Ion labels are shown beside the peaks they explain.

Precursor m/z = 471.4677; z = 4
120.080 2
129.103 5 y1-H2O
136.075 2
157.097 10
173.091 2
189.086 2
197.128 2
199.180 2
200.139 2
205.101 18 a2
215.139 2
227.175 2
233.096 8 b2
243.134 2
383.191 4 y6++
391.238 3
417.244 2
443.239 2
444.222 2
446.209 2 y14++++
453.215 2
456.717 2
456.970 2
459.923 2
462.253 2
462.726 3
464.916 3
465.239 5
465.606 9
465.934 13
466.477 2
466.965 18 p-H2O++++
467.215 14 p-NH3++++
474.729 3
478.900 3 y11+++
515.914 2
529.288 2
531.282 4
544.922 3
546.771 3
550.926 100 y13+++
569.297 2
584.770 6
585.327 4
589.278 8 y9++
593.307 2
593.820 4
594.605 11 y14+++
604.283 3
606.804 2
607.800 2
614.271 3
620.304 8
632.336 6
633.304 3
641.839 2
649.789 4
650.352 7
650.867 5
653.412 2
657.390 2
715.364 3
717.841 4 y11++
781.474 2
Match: TMSEEKPWEC(+57.02)KIC(+57.02)GK
Probability correct: 0.80

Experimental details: Experimental condition: run type: standard. Fragmentation was carried out by HCD. These are synthetic peptides, not a digest.